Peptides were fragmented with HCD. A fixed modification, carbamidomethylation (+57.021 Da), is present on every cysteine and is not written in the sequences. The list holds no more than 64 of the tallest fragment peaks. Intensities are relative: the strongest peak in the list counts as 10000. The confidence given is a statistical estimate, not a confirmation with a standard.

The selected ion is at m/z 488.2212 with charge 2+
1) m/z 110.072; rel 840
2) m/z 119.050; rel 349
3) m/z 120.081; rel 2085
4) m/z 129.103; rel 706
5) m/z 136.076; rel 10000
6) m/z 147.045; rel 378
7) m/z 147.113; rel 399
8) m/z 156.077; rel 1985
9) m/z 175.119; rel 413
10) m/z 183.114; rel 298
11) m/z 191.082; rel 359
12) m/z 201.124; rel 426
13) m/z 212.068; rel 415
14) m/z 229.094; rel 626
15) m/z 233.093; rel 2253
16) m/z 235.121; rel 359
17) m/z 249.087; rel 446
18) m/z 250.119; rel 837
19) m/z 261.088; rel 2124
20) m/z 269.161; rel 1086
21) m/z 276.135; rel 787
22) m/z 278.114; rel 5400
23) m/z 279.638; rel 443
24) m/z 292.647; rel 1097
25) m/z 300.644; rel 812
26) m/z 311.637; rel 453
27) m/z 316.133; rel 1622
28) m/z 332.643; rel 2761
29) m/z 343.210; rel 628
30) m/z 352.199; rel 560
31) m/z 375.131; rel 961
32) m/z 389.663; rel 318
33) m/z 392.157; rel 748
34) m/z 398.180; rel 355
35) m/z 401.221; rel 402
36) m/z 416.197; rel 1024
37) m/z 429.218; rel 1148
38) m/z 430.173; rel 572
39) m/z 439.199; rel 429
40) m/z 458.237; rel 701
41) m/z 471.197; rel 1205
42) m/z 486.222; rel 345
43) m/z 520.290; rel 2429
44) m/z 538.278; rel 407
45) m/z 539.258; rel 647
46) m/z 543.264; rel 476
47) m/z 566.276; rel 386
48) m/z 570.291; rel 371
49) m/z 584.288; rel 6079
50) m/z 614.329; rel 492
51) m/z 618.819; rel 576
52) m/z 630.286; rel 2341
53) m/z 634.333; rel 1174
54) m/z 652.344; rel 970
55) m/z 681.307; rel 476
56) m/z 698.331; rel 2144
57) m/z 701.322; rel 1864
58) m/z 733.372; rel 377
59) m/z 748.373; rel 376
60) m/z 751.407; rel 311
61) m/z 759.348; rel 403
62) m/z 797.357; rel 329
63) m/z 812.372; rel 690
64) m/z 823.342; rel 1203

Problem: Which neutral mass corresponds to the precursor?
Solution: By the relation M = (m/z − 1.00728) × 2, M is 974.428 Da.

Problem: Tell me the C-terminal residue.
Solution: Residue: histidine (H).

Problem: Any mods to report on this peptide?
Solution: Yes. To be listed: oxidation on M6.

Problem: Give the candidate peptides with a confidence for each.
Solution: YNNPAM(+15.99)LH, firm

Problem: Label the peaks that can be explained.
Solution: [(156.077, "y1"), (269.161, "y2"), (416.197, "y3"), (584.288, "y5"), (292.647, "y5²⁺"), (698.331, "y6"), (812.372, "y7"), (278.114, "b2"), (392.157, "b3"), (352.199, "y3-CH4SO"), (520.290, "y5-CH4SO"), (634.333, "y6-CH4SO"), (681.307, "y6-NH3"), (748.373, "y7-CH4SO"), (398.180, "y7-NH3²⁺"), (261.088, "b2-NH3"), (375.131, "b3-NH3"), (471.197, "b4-H2O"), (250.119, "a2"), (229.094, "internal NN"), (316.133, "internal PAM(+15.99)"), (429.218, "internal PAM(+15.99)L"), (110.072, "H immonium"), (136.076, "Y immonium")]

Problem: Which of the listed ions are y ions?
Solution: y1, y2, y3, y5, y6 and y7.